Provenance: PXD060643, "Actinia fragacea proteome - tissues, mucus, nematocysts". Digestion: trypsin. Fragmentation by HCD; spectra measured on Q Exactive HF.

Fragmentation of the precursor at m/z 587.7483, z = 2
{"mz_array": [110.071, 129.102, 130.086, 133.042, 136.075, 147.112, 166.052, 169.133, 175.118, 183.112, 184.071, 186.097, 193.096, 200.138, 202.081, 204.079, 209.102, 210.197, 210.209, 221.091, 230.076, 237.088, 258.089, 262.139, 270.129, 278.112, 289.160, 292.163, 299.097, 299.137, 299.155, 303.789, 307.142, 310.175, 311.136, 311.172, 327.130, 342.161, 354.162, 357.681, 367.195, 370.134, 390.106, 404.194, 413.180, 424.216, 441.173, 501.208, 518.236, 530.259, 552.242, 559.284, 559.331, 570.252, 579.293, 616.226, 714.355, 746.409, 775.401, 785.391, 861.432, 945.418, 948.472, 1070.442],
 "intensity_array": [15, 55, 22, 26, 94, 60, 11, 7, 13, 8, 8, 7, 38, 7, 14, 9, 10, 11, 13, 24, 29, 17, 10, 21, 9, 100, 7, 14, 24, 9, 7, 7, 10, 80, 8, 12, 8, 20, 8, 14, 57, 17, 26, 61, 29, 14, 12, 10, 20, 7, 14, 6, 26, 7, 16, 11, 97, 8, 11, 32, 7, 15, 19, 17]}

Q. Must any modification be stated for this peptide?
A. Yes, the peptide carries carbamidomethylation on C3 and carbamidomethylation on C9.

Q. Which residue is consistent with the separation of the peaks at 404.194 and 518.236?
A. Difference 114.042, in line with asparagine (N) (residue mass 114.043).

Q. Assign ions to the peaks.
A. y_1 +K (147.112), y_2 +C(cam) (307.142), y_3 +P (404.194), y_4 +N (518.236), y_6 +PV (714.355), y_6++ (357.681), y_7 +A (785.391), y_8 +C(cam) (945.418), b_2 +ND (230.076), b_3 +C(cam) (390.106), y_1-H2O (129.102), y_1-NH3 (130.086), y_4-NH3 (501.208), a_2 (202.081), internal PVN (311.172), Imm-C(cam) (133.042)

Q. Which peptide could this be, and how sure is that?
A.
- NDC(cam)APVNPC(cam)K: 99%

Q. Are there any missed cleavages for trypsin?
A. None were missed.